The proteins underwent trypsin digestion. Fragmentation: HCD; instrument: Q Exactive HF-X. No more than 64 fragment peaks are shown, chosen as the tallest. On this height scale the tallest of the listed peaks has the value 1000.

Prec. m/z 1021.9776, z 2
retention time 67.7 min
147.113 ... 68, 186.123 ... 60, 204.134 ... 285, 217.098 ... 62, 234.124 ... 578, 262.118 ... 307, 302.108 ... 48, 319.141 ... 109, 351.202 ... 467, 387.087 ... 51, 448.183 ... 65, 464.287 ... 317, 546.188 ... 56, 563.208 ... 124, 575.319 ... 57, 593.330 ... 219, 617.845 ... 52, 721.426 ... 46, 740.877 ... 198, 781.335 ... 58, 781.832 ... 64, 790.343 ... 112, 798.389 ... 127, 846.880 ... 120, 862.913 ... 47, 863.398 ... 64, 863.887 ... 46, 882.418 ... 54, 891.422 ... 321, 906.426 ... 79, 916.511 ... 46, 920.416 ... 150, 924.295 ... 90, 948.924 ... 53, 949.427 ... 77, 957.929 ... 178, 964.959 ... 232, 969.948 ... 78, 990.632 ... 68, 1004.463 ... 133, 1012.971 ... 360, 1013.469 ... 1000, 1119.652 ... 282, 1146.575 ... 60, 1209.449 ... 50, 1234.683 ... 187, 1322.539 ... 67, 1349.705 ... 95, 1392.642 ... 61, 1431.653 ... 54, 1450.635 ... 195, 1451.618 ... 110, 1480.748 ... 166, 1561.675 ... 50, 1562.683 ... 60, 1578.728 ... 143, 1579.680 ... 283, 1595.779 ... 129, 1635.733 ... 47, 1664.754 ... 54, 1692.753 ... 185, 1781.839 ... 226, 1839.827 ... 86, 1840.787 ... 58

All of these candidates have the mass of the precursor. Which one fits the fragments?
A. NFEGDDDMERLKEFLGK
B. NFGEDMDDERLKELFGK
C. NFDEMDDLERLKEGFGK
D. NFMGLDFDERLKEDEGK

Candidate B: NFGEDMDDERLKELFGK.

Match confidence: 99%
Identified fragments:
147.113  y1
186.123  y2-H2O
204.134  y2
234.124  a2
262.118  b2
319.141  b3
351.202  y3
448.183  b4
464.287  y4
546.188  b5-NH3
563.208  b5
575.319  y5-H2O
593.330  y5
617.845  y10++
721.426  y6
740.877  y12++
781.335  b13-H2O++
781.832  b13-NH3++
790.343  b13++
798.389  y13++
846.880  b14++
862.913  y14++
882.418  y15-H2O++
891.422  y15++
920.416  b15++
924.295  b8
948.924  b16++
949.427  b16++ iso1
964.959  y16++
1012.971  prec-H2O++
1013.469  prec-NH3++
1119.652  y9
1209.449  b10
1234.683  y10
1322.539  b11
1349.705  y11
1450.635  b12
1480.748  y12
1561.675  b13-H2O
1562.683  b13-H2O iso1
1579.680  b13
1595.779  y13
1664.754  a14
1692.753  b14
1781.839  y15
1839.827  b15